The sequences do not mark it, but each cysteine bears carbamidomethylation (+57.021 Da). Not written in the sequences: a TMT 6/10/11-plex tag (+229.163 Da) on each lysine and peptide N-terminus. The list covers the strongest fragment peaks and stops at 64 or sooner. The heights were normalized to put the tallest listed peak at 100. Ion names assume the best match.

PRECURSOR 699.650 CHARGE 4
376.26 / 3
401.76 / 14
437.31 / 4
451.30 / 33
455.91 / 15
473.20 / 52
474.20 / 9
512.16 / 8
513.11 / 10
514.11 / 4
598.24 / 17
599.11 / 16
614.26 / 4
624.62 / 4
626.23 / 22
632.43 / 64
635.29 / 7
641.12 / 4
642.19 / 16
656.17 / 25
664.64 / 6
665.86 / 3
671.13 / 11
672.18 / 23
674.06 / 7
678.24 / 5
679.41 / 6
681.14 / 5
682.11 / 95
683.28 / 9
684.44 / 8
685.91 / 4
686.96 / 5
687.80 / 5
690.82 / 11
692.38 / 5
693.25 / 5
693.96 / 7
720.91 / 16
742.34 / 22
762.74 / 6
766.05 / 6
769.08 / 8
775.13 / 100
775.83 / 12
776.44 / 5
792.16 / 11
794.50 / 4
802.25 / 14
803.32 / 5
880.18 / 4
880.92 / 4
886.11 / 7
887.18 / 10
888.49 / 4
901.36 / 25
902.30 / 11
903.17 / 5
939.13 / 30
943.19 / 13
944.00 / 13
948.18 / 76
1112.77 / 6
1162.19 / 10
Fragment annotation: 376.26 (y1 +K), 473.20 (y2 +P), 598.24 (y8++), 692.38 (y10++ +TS), 720.91 (y11++ +G), 948.18 (y15++), 632.43 (y15+++), 671.13 (b4), 802.25 (b5 +M), 401.76 (b5++), 901.36 (b6 +V), 451.30 (b6++), 678.24 (b10++), 943.19 (b15++), 1162.19 (b19++), 682.11 (y4-H2O), 474.20 (y2 13C), 683.28 (y4-H2O 13C), 803.32 (b5 13C), 902.30 (b6 13C)
Proposed peptides:
1) SLLQMVPLDEGTSERPLQVPK - very high, 99%
Calculated monoisotopic mass: 2794.5668 Da | Intensity explained: 50% | Cleavages seen: 9 of 20 | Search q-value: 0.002 | From protein: Inositol polyphosphate 5-phosphatase OCRL (Ocrl, Q6NVF0) | Location: 715-735 | Precursor neutral mass: 2794.571 Da | Residues the ladder does not order: S1-Q4, P7-E10, T12-S13, E14-R15, P16-V19

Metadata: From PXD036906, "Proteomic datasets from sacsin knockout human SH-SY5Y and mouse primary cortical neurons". Material from Mus musculus was analysed. Digestion enzyme: trypsin. The technique used to fragment the peptides was CID. Fragment masses are of low resolution, good to about 0.5 m/z.